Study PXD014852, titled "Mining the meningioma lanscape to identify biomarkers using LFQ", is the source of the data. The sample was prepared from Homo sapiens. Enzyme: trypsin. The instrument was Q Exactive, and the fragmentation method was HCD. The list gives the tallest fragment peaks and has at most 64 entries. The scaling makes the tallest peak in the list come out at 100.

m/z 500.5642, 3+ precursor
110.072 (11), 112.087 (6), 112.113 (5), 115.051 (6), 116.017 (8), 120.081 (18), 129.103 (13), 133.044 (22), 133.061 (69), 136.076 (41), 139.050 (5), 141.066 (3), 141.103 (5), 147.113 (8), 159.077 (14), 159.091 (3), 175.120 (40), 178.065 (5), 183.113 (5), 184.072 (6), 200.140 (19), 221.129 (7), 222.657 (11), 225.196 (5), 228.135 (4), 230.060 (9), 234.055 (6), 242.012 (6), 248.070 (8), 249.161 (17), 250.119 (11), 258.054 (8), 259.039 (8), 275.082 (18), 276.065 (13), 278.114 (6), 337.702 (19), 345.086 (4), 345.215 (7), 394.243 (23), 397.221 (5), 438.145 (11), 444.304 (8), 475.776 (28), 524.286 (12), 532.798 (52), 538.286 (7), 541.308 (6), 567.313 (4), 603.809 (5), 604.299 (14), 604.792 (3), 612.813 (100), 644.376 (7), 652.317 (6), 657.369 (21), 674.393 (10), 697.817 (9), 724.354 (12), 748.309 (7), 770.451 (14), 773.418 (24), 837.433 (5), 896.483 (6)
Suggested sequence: DC(+57.02)C(+57.02)NYITELRR
How sure: 99%
Formula: C60H98N20O21S2
Calculated mass: 1498.6657 Da
Bonds covered: 7 of 10
Species: Homo sapiens
Peptide ends: one end was not made by the enzyme
Residues whose order the peaks leave open: D1-C2, T7-E8, L9-R10
Ion assignments:
612.813: y9^2+
532.798: y8^2+
136.076: Imm-Y
175.120: y1
475.776: y7^2+
394.243: y6^2+
133.044: Imm-C(cam)
657.369: y5-NH3
337.702: y5^2+
275.082: internal-C(+57.02)N
770.451: y6-NH3
604.299: y9-NH3^2+
276.065: b2
524.286: y8-NH3^2+
222.657: y3^2+
250.119: internal-NY-CO
438.145: internal-C(+57.02)NY
674.393: y5
248.070: a2
444.304: y3
258.054: b2-H2O
278.114: internal-NY
112.087: Imm-R-NH3
603.809: y9-H2O^2+